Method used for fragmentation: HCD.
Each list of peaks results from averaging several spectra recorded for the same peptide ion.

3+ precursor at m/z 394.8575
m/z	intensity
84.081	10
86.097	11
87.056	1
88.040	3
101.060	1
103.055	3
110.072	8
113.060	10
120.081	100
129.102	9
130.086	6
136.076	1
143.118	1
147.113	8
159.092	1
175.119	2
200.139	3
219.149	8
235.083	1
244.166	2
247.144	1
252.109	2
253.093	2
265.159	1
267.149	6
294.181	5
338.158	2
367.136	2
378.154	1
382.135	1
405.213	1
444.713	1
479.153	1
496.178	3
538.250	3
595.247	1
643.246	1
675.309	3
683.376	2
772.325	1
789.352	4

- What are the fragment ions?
  147.11: y1, 294.18: y2, 538.25: y4, 675.31: y5, 338.16: y5^2+, 789.35: y6, 444.71: y7^2+, 129.10: y1-H2O, 130.09: y1-NH3, 405.21: y3-H2O, 772.33: y6-NH3, 267.15: a2, 219.15: int FV-CO, 247.14: int FV, 252.11: int NH, 253.09: int HD, 367.14: int NHD, 382.14: int HDE, 496.18: int NHDE, 84.08: imm(K-NH3), 87.06: imm(N), 88.04: imm(D), 110.07: imm(H), 120.08: imm(F)

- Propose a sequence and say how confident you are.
  FFVNHDEFK
Assignment confidence: near certain, 99%

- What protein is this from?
  Guanylate kinase (gmk, P60546), residues 55 to 63.

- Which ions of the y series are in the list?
  y1, y2, y4, y5, y6 and y7.

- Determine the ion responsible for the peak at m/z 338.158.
  What appears at m/z 338.158 is y5^2+, namely the last 5 residues (HDEFK), charge 2+.